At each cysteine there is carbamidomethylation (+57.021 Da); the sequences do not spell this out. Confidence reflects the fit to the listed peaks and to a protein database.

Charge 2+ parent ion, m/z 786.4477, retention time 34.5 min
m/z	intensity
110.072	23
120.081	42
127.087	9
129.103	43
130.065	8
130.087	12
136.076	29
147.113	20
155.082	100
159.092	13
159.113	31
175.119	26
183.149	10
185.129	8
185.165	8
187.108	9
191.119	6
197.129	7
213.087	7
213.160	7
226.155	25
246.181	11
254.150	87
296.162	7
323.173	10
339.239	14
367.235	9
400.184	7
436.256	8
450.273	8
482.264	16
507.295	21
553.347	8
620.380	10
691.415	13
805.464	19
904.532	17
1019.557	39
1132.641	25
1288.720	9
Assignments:
- 147.113: y1+ +K
- 246.181: y2+ +V
- 450.273: y4+ +GF
- 507.295: y5+ +G
- 620.380: y6+ +L
- 691.415: y7+ +A
- 805.464: y8+ +N
- 904.532: y9+ +V
- 1019.557: y10+ +D
- 1132.641: y11+ +I
- 1288.720: y13+ +GV
- 187.108: b2+ +SV
- 129.103: y1-H2O+
- 130.087: y1-NH3+
- 323.173: b4-H2O+
- 159.113: a2+
- 254.150: internal VPG
- 367.235: internal PGVI
- 400.184: internal DVNA
- 482.264: internal PGVID
- 120.081: immonium F
Interpretation: SVPGVIDVNALGGFVK (0.99)
Modifications: none; Precursor mass error: +5.7 ppm; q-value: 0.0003; Protein match: Cation efflux system protein CzcA (czcA, A0A0K2GHG2); Protein's organism: Nitrospira moscoviensis; Neutral mass: 1570.881 Da; Stretches of unproven order: S1-V2, G4-V5, G13-F14

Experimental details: organism=Nitrospira moscoviensis. Conditions of this sample: strain: M-1; genome: NZ_CP011801.1; material: cells; medium: NOB mineral salts medium with nitrite; setting: membrane bioreactor, steady state; extract: membrane protein fraction (DDM solubilised). Proteolysis: trypsin. These spectra were measured on Q Exactive.